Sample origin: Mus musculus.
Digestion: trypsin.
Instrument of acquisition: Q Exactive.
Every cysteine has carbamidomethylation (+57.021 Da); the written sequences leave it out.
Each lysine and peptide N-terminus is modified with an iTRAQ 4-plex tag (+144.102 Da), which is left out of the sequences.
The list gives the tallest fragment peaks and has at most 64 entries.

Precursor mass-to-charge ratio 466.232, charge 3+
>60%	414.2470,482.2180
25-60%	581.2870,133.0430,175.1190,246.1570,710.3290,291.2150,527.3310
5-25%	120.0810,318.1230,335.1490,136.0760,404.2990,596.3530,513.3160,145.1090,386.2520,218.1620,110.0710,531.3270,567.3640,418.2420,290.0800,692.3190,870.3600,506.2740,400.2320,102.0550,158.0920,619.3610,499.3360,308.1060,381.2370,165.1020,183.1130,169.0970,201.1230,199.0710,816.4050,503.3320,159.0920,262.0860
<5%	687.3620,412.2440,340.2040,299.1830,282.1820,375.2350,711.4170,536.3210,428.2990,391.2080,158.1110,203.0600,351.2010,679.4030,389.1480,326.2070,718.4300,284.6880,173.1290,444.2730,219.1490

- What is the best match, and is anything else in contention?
  1. TPALCEVFCR, probability 99%

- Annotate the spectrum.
  175.1190 y1 | 335.1490 y2 | 482.2180 y3 | 581.2870 y4 | 710.3290 y5 | 870.3600 y6 | 246.1570 b1 | 414.2470 b3 | 527.3310 b4 | 687.3620 b5 | 816.4050 b6 | 158.0920 y1-NH3 | 318.1230 y2-NH3 | 692.3190 y5-H2O | 218.1620 a1 | 386.2520 a3 | 499.3360 a4 | 169.0970 internal PA | 262.0860 internal CE-CO | 282.1820 internal PAL | 290.0800 internal CE | 308.1060 internal FC | 389.1480 internal CEV | 102.0550 imm E | 120.0810 imm F | 133.0430 imm C(cam) | 145.1090 cleaved tag

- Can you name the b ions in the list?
  b1, b3, b4, b5 and b6.

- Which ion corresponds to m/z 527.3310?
  That peak, m/z 527.3310, is b4: the first 4 residues (TPAL), charge 1+.

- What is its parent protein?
  Glutathione hydrolase 1 proenzyme (Ggt1, Q60928), residues 187 to 196.